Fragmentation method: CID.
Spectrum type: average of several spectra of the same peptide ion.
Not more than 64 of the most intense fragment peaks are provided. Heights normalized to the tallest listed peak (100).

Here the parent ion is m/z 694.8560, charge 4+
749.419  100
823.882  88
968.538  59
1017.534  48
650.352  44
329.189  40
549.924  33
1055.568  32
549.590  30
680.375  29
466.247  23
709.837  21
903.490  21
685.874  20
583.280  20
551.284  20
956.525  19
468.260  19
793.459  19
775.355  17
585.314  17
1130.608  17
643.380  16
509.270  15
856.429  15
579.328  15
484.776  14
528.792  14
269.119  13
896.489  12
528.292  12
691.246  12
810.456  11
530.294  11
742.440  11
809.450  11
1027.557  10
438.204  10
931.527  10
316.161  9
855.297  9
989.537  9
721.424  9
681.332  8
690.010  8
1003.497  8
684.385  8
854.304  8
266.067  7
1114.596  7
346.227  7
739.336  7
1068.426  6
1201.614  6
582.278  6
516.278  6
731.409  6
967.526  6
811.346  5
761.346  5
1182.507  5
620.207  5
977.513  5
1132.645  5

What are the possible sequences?
AGATHLVVPGNLPMGC[Carbamidomethyl]SSAYLTLHPGR
Certainty: 99%

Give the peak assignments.
b8 749.419
y15++ 823.882
b11 1017.534
b7 650.352
y3 329.189
y15+++ iso1 549.924
y15+++ 549.590
y6 680.375
y4 466.247
y13++ 709.837
b10 903.490
b6 551.284
y8 956.525
y7 793.459
y14++ 775.355
b12 1130.608
b11++ 509.270
y5 579.328
PGN internal 269.119
y9 1027.557
b5 438.204
a11 989.537
a8 721.424
y12++ 681.332
y10 1114.596
y11 1201.614
b8-H2O 731.409
PMGC[Carbamidomethyl]SS internal 620.207

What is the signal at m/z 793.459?
Identity of m/z 793.459: y7 - the last 7 residues (LTLHPGR), charge 1+.

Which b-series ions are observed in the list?
b5, b6, b7, b8, b10, b11 and b12.